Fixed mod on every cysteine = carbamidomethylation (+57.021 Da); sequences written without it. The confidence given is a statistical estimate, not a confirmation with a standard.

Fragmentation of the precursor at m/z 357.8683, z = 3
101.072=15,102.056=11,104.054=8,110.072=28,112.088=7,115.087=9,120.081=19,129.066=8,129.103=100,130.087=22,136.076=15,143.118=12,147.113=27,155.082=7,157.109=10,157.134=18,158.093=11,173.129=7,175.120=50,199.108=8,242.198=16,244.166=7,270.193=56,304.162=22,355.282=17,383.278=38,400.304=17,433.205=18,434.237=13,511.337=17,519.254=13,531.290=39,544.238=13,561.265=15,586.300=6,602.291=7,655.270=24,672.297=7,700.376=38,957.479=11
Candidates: {"RLLQQEER": "99%"}
Molecular formula: C44H78N16O15; Explained intensity: 41%; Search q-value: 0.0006; Source protein: Nucleolar protein 10 (Nol10, Q5RJG1); Position in protein: 565-572
Fragment assignments:
b2: 270.193
y1: 175.120
b3: 383.278
y2: 304.162
y3: 433.205
a3: 355.282
b4: 511.337
a2: 242.198
y4: 561.265
Q immonium: 101.072
y4-NH3: 544.238
E immonium: 102.056
y1-NH3: 158.093
y1-H2O: 157.109
R-NH3 immonium: 112.088
y5-NH3: 672.297

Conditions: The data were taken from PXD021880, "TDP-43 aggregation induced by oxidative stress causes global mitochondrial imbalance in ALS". The sample is from Mus musculus. Protease for the digest: trypsin. Instrument for these spectra: Q Exactive HF. Where isotope peaks gave a fragment's charge, it was converted to its singly charged m/z.